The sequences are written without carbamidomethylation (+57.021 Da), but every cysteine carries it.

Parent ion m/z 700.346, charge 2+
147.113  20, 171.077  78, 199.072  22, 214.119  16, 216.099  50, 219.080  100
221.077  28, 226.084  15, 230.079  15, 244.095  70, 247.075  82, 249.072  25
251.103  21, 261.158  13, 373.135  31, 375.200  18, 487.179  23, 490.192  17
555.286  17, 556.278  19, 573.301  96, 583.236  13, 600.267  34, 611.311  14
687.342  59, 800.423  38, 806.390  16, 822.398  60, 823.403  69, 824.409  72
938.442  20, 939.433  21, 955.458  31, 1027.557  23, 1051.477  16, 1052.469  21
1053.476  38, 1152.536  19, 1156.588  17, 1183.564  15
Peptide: NEENLINPTNNK (0.99)
Molecular formula: C57H94N18O23
Theoretical neutral mass: 1398.6739 Da
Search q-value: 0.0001
Residues whose order the peaks leave open: N1-E2, P8-T9
Labelled peaks:
y1	147.11
a2	216.10
b2-H2O	226.08
b2	244.10
y2	261.16
b3	373.14
y3	375.20
b4	487.18
y5-H2O	555.29
y5-NH3	556.28
y5	573.30
b5-NH3	583.24
b5	600.27
y6	687.34
y7	800.42
y9	1027.56
y10	1156.59

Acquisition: The sample: organism: Plasmodium falciparum; strain: NF54; extract: streptavidin pull-down of biotinylated proteins; method: nanoLC-MS/MS Orbitrap Exploris 480 DDA positive mode. Proteins were cut into peptides with trypsin. MS2 fragmentation method: HCD.